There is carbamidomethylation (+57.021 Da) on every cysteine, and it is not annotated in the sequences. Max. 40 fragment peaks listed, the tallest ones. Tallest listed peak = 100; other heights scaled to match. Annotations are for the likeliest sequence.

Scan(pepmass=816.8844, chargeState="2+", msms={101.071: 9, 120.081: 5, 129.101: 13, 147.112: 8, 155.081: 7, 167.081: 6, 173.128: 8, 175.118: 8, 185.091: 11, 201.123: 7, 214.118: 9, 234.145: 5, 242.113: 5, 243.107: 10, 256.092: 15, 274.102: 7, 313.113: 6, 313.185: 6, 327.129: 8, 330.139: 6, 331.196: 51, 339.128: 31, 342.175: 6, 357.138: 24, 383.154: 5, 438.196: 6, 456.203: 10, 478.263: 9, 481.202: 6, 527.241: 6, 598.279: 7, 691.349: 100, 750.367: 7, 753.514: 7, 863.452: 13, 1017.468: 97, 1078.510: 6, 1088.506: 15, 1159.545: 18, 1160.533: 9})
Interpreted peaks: {"175.118": "y1 +R", "691.349": "y6", "1017.468": "y9 +PND", "1088.506": "y10 +A", "1159.545": "y11 +A", "274.102": "b3 +DGT", "750.367": "y15-H2O++", "256.092": "b3-H2O", "357.138": "b4-H2O", "456.203": "b5-H2O", "527.241": "b6-H2O", "598.279": "b7-H2O", "167.081": "int(PS-H2O)", "173.128": "int(TV-CO)", "185.091": "int(PS)", "201.123": "int(TV)", "327.129": "int(PND)", "120.081": "immonium F"}
Putative peptide: DGTTVAAPNDPSNFAR
Confidence in the match: probable
Modifications: none
Cleavages seen: 6 of 15
Neutral mass: 1631.754 Da

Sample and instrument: Digested with trypsin. For these measurements the instrument was Q Exactive. These are deconvoluted peaks, so an ion of higher charge, the precursor included, can appear at its 1+ m/z.